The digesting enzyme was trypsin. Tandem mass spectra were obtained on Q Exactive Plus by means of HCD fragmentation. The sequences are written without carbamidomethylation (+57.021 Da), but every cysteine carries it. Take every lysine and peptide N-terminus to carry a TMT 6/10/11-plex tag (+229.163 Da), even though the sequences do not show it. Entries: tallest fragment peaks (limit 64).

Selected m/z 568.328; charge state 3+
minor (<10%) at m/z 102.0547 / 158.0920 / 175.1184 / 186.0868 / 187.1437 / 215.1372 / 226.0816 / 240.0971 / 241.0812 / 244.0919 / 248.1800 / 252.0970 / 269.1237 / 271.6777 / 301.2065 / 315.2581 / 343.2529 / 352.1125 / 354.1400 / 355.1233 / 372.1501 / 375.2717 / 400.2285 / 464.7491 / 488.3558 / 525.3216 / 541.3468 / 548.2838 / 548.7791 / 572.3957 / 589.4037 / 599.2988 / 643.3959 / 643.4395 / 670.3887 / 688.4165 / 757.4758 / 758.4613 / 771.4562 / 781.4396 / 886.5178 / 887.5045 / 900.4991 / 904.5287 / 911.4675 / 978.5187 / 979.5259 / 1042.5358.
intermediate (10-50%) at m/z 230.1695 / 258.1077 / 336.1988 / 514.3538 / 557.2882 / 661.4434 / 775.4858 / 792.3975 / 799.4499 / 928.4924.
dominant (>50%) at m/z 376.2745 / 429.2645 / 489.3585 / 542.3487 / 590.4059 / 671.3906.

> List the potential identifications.
  AQLEQENATLK (0.99)

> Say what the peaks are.
671.3906 -> b4, 376.2745 -> y1, 489.3585 -> y2, 590.4059 -> y3, 542.3487 -> b3, 429.2645 -> b2, 799.4499 -> b5, 928.4924 -> b6, 661.4434 -> y4, 775.4858 -> y5, 230.1695 -> intact tag, 514.3538 -> a3, 258.1077 -> internal EQ, 240.0971 -> internal EQ-H2O, 1042.5358 -> b7, 643.3959 -> a4, 301.2065 -> b1, 771.4562 -> a5, 758.4613 -> y5-NH3, 525.3216 -> b3-NH3, 887.5045 -> y6-NH3, 904.5287 -> y6, 226.0816 -> internal EN-H2O, 187.1437 -> internal TL-CO, 757.4758 -> y5-H2O, 900.4991 -> a6, 102.0547 -> imm(E), 781.4396 -> b5-H2O, 244.0919 -> internal EN, 572.3957 -> y3-H2O, 186.0868 -> internal NA, 158.0920 -> internal NA-CO, 886.5178 -> y6-H2O, 911.4675 -> b6-NH3, 354.1400 -> internal QEN-H2O, 215.1372 -> internal TL, 372.1501 -> internal QEN

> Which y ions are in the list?
y1, y2, y3, y4, y5 and y6.

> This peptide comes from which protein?
Putative microtubule binding protein (CTHT_0022150, G0S410, Chaetomium thermophilum), residues 174 to 184.